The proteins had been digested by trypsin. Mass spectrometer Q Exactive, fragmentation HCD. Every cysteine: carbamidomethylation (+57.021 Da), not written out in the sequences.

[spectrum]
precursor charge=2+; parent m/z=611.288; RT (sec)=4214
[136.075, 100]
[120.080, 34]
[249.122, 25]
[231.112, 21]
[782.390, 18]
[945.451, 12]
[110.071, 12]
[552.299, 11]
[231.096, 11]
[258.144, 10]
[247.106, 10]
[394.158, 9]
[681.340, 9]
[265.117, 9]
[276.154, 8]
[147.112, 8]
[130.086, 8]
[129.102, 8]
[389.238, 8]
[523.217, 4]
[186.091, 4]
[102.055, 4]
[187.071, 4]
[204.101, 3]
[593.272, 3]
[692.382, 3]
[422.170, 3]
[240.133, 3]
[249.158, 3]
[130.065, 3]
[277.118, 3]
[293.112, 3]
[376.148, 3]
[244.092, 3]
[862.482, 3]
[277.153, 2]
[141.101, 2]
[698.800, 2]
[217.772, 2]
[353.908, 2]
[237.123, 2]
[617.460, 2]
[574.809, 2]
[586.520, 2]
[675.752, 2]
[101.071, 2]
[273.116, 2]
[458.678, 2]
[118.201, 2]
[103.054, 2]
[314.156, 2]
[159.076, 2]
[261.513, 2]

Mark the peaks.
{"147.112": "y1+ +K", "276.154": "y2+ +E", "389.238": "y3+ +L", "552.299": "y4+ +Y", "681.340": "y5+ +E", "782.390": "y6+ +T", "945.451": "y7+ +Y", "277.118": "b2+ +EF", "129.102": "y1-H2O+", "130.086": "y1-NH3+", "258.144": "y2-H2O+", "422.170": "b3-H2O+", "523.217": "b4-H2O+", "102.055": "a1+", "249.122": "a2+", "231.096": "int TE", "237.123": "int YT-CO", "247.106": "int YT-H2O", "249.158": "int YL-CO", "265.117": "int YT", "277.153": "int YL", "293.112": "int EY", "376.148": "int YTE-H2O", "394.158": "int YTE", "120.080": "F immonium", "136.075": "Y immonium"}

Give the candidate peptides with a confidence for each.
EFYTEYLEK
ID confidence: 0.99